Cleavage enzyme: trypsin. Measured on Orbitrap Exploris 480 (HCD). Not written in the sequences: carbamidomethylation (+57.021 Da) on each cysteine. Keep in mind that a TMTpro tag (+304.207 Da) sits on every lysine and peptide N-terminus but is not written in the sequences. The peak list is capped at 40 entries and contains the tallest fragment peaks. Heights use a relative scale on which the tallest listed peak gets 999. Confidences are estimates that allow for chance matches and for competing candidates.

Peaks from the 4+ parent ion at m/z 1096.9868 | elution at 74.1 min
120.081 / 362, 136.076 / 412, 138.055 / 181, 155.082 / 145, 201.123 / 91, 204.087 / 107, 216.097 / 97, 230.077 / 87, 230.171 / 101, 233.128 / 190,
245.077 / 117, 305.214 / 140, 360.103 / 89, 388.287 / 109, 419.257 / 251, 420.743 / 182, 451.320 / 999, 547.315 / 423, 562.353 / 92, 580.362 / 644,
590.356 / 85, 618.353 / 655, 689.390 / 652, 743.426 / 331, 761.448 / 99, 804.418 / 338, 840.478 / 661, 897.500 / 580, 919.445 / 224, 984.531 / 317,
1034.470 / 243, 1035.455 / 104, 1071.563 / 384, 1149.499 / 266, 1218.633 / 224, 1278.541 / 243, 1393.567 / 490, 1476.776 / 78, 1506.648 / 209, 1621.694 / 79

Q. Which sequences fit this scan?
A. NQAADDDDEDLNDTNYDEFNGYAGSLFSSGPYEK 0.99

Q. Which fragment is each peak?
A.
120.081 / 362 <imm F>, 136.076 / 412 <imm Y>, 138.055 / 181 <unassigned>, 155.082 / 145 <internal-GP>, 201.123 / 91 <internal-SL>, 204.087 / 107 <unassigned>, 216.097 / 97 <internal-TN>, 230.077 / 87 <internal-ND>, 230.171 / 101 <unassigned>, 233.128 / 190 <unassigned>,
245.077 / 117 <internal-DE>, 305.214 / 140 <cleaved tag>, 360.103 / 89 <internal-DDE>, 388.287 / 109 <unassigned>, 419.257 / 251 <b_1>, 420.743 / 182 <y_4++>, 451.320 / 999 <y_1>, 547.315 / 423 <b_2>, 562.353 / 92 <y_2-H2O>, 580.362 / 644 <y_2>,
590.356 / 85 <a_3>, 618.353 / 655 <b_3>, 689.390 / 652 <b_4>, 743.426 / 331 <y_3>, 761.448 / 99 <unassigned>, 804.418 / 338 <b_5>, 840.478 / 661 <y_4>, 897.500 / 580 <y_5>, 919.445 / 224 <b_6>, 984.531 / 317 <y_6>,
1034.470 / 243 <b_7>, 1035.455 / 104 <unassigned>, 1071.563 / 384 <y_7>, 1149.499 / 266 <b_8>, 1218.633 / 224 <y_8>, 1278.541 / 243 <b_9>, 1393.567 / 490 <b_10>, 1476.776 / 78 <unassigned>, 1506.648 / 209 <b_11>, 1621.694 / 79 <unassigned>

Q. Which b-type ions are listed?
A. b1, b2, b3, b4, b5, b6, b7, b8, b9, b10 and b11.

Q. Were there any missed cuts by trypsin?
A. None present.

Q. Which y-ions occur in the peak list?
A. y1, y2, y3, y4, y5, y6, y7 and y8.